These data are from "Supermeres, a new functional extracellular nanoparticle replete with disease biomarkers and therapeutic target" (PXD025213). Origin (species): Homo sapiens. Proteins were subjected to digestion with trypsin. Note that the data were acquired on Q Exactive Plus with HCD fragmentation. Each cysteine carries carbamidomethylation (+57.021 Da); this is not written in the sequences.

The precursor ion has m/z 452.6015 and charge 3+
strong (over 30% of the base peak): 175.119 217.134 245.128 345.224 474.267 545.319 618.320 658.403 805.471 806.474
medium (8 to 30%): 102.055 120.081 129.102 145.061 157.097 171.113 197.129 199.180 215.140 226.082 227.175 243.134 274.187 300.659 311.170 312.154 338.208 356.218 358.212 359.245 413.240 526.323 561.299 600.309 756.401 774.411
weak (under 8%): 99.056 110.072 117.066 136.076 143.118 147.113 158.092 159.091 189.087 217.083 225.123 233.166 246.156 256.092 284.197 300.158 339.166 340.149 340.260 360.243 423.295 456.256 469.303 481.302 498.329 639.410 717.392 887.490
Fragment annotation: y1+ +R at 175.119, y2+ +V at 274.187, y3+ +A at 345.224, y4+ +E at 474.267, y5+ +S at 561.299, y6+ +G at 618.320, y7+ +V at 717.392, y8+ +G at 774.411, y9+ +L at 887.490, b2+ +EL at 243.134, b3+ +L at 356.218, b4+ +L at 469.303, b6+ +LG at 639.410, y1-NH3+ at 158.092, y4-H2O+ at 456.256, y6-H2O+ at 600.309, y6-H2O++ at 300.659, y8-H2O+ at 756.401, b2-H2O+ at 225.123, b3-H2O+ at 338.208, a1+ at 102.055, a2+ at 215.140, LLG internal at 284.197, LLL internal at 340.260
Sequence: ELLLLGVGSEAVR, high
Mass error: +0.5 ppm; Intensity explained: 38%; Bonds covered: 11 of 12; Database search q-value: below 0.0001; Precursor neutral mass: 1354.783 Da